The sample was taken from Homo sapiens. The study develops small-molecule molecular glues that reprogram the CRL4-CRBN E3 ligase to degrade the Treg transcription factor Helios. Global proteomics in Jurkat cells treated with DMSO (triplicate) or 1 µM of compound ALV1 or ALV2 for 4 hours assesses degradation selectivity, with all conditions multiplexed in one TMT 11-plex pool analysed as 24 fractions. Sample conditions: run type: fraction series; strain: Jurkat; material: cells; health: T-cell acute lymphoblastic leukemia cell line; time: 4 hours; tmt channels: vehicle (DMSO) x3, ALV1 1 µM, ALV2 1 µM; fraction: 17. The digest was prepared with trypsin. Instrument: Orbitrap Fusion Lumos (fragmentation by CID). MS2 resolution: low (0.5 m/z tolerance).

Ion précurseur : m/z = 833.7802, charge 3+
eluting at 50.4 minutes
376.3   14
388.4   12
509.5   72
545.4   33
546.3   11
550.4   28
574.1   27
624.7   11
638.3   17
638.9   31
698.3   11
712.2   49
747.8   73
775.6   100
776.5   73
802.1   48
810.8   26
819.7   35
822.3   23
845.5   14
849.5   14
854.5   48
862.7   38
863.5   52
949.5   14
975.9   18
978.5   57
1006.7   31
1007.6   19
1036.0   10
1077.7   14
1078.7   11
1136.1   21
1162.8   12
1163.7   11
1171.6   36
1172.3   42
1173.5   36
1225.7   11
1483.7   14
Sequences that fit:
1) [TMT6plex]-SIDK[TMT6plex]DEEFAGSSPQSSK[TMT6plex]: almost certain
Elemental formula: C99[13C]12H178N23[15N]3O38
Theoretical neutral mass: 2498.3109 Da
Precursor error: +3.1 ppm
Matched intensity: 59%
Cleavages seen: 12 of 16
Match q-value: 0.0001
Protein match: Fanconi-associated nuclease 1 (FAN1, Q9Y2M0)
Observed mass: 2498.319 Da
Order not shown by the fragments: S1-I2, K4-D5, P13-Q14
Fragment matches: 775.6 = y5; 747.8 = b9^2; 509.5 = b5^2; 978.5 = y14^2; 712.2 = b8^2; 862.7 = y6 or b12^2; 819.7 = b11^2; 545.4 = b3; 1006.7 = y8; 550.4 = y3; 574.1 = b6^2; 810.8 = b11-H2O^2; 1007.6 = y8 M+1; 975.9 = b14^2; 638.3 = b7^2; 376.3 = y1; 1077.7 = y9; 845.5 = y6-NH3; 949.5 = y7; 388.4 = y5^2; 1078.7 = y9 M+1; 546.3 = b3 M+1; 1036.0 = y15^2